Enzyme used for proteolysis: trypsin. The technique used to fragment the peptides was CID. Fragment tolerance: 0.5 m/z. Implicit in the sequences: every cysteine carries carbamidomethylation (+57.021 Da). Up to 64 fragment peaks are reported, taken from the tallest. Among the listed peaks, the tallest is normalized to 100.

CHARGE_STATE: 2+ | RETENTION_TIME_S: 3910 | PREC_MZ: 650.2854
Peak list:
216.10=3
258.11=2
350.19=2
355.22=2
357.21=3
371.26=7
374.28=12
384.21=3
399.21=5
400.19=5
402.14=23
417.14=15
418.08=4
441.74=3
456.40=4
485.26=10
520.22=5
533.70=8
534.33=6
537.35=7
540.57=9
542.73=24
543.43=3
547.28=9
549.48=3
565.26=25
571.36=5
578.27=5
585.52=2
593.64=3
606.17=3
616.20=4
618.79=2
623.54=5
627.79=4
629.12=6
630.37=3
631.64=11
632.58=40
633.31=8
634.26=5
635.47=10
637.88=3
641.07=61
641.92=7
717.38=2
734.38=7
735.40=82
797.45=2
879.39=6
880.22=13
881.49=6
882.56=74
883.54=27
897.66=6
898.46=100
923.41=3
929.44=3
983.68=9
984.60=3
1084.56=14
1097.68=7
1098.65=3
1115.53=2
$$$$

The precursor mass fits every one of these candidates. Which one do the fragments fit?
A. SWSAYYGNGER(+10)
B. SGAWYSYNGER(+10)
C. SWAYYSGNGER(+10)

Best fit: B
b and y ions matched: 5 for A, 12 for B and 6 for C.

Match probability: 99%
Labelled peaks: 371.26: y(3) +GER(+10) | 485.26: y(4) +N | 735.40: y(6) +SY | 898.46: y(7) +Y | 1084.56: y(8) +W | 542.73: y(8)^2+ | 578.27: y(9)^2+ +A | 216.10: b(3) +SGA | 402.14: b(4) +W | 565.26: b(5) +Y | 929.44: b(8) +SYN | 1115.53: b(10) +GE | 717.38: y(6)-18 | 881.49: y(7)-17 | 533.70: y(8)-18^2+ | 384.21: b(4)-18 | 547.28: b(5)-18 | 797.45: b(7)-18 | 374.28: a(4) | 537.35: a(5) | 641.07: precursor-18^2+